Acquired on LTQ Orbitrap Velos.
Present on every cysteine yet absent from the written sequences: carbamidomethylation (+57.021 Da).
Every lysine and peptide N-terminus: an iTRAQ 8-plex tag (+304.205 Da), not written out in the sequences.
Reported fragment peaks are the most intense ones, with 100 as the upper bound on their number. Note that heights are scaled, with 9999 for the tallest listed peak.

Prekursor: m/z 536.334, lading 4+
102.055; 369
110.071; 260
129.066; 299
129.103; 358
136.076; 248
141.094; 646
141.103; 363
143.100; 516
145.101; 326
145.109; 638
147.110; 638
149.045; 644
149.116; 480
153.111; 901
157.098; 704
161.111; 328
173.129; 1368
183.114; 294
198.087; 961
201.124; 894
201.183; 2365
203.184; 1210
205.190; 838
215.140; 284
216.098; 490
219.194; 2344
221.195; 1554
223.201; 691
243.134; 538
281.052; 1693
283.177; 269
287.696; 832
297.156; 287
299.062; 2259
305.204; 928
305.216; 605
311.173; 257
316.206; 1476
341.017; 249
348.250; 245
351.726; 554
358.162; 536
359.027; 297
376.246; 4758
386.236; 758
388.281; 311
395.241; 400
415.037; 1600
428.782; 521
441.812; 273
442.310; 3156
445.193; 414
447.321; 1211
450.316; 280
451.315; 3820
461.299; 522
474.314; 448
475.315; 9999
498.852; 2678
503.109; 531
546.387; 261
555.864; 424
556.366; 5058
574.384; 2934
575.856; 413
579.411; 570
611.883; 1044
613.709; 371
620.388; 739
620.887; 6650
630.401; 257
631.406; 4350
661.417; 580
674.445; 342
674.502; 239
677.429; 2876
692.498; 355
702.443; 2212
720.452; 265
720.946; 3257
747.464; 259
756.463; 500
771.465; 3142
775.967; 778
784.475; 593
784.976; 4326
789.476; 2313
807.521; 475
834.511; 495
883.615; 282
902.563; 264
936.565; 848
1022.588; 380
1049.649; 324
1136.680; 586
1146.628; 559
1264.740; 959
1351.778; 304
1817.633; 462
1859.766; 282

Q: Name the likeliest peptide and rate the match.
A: AVVGASLEDIKK - 0.99

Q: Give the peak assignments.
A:
- 102.055: E immonium
- 129.066: internal GA
- 129.103: internal VG-CO
- 157.098: internal VG
- 173.129: internal SL-CO
- 183.114: internal SL-H2O
- 198.087: internal GAS-H2O
- 201.124: internal SL
- 215.140: internal LE-CO
- 216.098: internal GAS
- 243.134: internal LE
- 305.216: intact tag
- 348.250: a1+
- 358.162: internal LED
- 376.246: b1+
- 442.310: y2++
- 445.193: internal SLED
- 447.321: a2+
- 451.315: y1+
- 475.315: b2+
- 498.852: y3++
- 546.387: a3+
- 556.366: y4++
- 574.384: b3+
- 611.883: y5-H2O++
- 620.887: y5++
- 631.406: b4+
- 661.417: internal DIK
- 674.445: a5+
- 677.429: y6++
- 702.443: b5+
- 720.946: y7++
- 747.464: y8-H2O++
- 756.463: y8++
- 771.465: b6-H2O+
- 775.967: y9-H2O++
- 784.976: y9++
- 789.476: b6+
- 834.511: y10++
- 883.615: y2+
- 902.563: b7+
- 1146.628: b9+

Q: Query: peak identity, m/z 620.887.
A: The peak at m/z 620.887 is the ion y5++, which here means the last 5 residues (EDIKK), charge 2+.